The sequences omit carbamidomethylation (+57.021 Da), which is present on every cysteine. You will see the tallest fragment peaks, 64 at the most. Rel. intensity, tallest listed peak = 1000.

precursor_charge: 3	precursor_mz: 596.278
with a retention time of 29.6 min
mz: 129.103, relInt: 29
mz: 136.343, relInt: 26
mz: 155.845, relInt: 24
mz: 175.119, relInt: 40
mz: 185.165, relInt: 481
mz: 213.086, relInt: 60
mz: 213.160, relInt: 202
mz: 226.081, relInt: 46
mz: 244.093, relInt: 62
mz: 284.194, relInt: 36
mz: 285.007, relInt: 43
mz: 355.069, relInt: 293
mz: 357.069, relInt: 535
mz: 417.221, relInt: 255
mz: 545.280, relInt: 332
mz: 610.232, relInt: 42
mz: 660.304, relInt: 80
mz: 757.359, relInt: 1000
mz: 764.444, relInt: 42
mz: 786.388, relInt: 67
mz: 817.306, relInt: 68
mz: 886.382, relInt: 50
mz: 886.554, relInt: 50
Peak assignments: y1+ (175.119); y4+ (417.221); y5+ (545.280); y6+ (660.304); y7+ (757.359); b2+ (213.160); b3+ (284.194); b8+ (786.388); a2+ (185.165); int PD (213.086); int NE-H2O (226.081); int NE (244.093)
Leading candidate: LVAGEMGQNEPDQGGQR selected as M+1
Estimated confidence: 90%
Modified residues: none | Molecular formula: C71H116N24O28S | Calculated monoisotopic mass: 1784.8112 Da | Species: Homo sapiens | Measured neutral mass: 1785.812 Da (M+1 peak)

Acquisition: Source species: Homo sapiens. Proteins were proteolysed with trypsin. Dissociation method: HCD.